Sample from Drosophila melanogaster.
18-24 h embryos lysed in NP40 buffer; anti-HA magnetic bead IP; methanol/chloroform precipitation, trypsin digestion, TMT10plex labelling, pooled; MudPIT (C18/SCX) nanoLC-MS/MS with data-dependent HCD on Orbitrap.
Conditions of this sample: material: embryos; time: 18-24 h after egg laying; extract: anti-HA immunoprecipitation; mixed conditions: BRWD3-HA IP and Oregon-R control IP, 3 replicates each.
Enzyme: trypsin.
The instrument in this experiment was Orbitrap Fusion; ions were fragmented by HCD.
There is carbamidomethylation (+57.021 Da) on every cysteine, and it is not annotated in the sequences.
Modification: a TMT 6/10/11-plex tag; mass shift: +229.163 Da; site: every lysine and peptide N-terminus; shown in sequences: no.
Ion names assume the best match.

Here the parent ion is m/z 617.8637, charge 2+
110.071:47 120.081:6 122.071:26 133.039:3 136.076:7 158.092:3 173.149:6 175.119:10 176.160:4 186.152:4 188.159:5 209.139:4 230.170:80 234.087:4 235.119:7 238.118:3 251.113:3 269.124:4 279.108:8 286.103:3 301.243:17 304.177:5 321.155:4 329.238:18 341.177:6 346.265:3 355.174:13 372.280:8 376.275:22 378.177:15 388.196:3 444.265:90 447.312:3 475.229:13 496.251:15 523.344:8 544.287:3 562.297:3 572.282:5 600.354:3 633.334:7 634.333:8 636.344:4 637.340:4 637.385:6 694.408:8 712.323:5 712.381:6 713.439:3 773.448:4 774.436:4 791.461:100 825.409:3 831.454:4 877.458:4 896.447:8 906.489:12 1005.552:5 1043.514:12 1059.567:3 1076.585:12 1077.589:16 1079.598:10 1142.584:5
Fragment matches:
- Imm-F, 120.081
- whole tag, 230.170
- int PGN, 269.124
- a1, 301.243
- b1, 329.238
- y1, 376.275
- b2, 444.265
- y2, 523.344
- y3, 637.385
- y4, 694.408
- b5, 712.381
- y5-NH3, 774.436
- y5, 791.461
- y6, 906.489
Proposed sequence: VDPGNFK [near certain, 99%]
Mods: only the fixed ones
Chemical formula: C51[13C]8H93N11[15N]2O15
Precursor mass error: +0.4 ppm
Bond coverage: 6 of 6
From protein: Glucosidase II subunit alpha (GCS2alpha, Q7KMM4)
Location: 21-27
Taxon: Drosophila melanogaster
Specificity: one end was not made by the enzyme
Order not fixed by the main ion series: none